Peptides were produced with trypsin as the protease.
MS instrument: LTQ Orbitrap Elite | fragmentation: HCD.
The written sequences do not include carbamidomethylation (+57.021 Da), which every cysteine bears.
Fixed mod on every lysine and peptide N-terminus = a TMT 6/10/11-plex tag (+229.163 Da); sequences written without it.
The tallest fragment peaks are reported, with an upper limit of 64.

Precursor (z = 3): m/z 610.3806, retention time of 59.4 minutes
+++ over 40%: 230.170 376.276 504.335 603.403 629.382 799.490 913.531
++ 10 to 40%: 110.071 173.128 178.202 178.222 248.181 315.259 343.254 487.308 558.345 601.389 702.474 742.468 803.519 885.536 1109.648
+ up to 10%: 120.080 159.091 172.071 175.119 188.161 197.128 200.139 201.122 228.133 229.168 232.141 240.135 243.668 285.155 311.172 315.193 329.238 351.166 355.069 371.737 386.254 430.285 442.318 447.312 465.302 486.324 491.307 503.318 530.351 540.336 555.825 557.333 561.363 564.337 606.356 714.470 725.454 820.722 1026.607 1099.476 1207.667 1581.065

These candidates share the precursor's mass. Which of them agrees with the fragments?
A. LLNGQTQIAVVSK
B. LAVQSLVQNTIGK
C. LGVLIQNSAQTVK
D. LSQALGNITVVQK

Answer: D

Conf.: 99%
Peak annotations: 376.28: y1, 504.34: y2, 603.40: y3, 702.47: y4, 803.52: y5, 343.25: b1, 430.29: b2, 558.35: b3, 629.38: b4, 742.47: b5, 799.49: b6, 913.53: b7, 1026.61: b8, 486.32: y2-H2O, 487.31: y2-NH3, 540.34: b3-H2O, 1109.65: b9-H2O, 315.26: a1, 530.35: a3, 601.39: a4, 714.47: a5, 885.54: a7, 172.07: GN internal, 173.13: TV-CO internal, 200.14: NI-CO internal, 201.12: TV internal, 228.13: NI internal, 285.16: LGN internal, 230.17: tag ion